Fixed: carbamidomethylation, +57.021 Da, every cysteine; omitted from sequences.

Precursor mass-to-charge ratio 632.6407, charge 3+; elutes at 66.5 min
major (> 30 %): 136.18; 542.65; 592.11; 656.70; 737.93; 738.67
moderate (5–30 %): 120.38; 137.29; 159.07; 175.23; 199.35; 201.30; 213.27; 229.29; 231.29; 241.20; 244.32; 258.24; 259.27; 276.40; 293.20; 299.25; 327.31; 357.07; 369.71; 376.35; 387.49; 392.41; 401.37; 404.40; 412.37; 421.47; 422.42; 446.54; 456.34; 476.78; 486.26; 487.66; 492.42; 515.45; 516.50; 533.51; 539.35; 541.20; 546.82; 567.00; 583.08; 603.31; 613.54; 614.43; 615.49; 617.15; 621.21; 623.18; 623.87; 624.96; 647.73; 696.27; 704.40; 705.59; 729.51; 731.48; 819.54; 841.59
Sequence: EEYYEVLEHTSDILR
Match confidence: 99%
Mods: none
Calculated monoisotopic mass: 1894.8949 Da
Precursor error: +2.8 ppm
Intensity explained: 52%
Cleavages seen: 11 of 14
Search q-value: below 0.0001
Measured neutral mass: 1894.900 Da
Order taken from the database: L7-E8
Peak identities:
136.18 imm. Y
175.23 y1+
231.29 a2+
241.20 b2-H2O+
259.27 b2+
401.37 y3+
421.47 y7++
476.78 y8-H2O++
516.50 y4+
542.65 y9++
592.11 y10++
603.31 y5+
647.73 b10++ or y11-H2O++
656.70 y11++
696.27 b5-H2O+
704.40 y6+
705.59 y6+ 13C
737.93 y12++
819.54 y13++
841.59 y7+

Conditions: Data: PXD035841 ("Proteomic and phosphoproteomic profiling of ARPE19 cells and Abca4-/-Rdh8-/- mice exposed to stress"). Organisms in this study: Homo sapiens and Mus musculus. The protease used was trypsin. These are HCD spectra acquired on Orbitrap Fusion Lumos. The fragment scans are low resolution (about ±0.5 m/z).